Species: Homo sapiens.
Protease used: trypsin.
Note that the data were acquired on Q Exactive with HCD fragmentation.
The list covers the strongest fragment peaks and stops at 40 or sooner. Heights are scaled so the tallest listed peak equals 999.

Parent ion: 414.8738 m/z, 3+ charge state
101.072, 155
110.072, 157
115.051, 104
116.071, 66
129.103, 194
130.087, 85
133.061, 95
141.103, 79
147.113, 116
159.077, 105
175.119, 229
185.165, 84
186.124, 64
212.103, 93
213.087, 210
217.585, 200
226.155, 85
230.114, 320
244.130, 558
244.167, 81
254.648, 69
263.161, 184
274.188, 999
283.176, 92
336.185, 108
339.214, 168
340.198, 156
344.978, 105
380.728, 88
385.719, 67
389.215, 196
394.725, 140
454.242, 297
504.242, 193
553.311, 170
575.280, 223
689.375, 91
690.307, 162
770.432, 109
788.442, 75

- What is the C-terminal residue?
  The residue is arginine (R).

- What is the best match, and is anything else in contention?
  K[GG]PNVDADDVR
Confidence: firm
Lower-ranked matches: none in contention

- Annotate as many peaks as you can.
  y1 175.12; y2 274.19; y3 389.22; y4 504.24; y5 575.28; y6 690.31; b2 340.20; b3 454.24; b4 553.31

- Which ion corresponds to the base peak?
  m/z 274.188 = y2; the last 2 residues (VR), charge 1+.

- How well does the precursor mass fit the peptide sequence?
  Calculated m/z: 414.8740; error: -0.4 ppm.

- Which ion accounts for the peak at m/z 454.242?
  m/z 454.242 represents b3, namely the first 3 residues (KPN), charge 1+.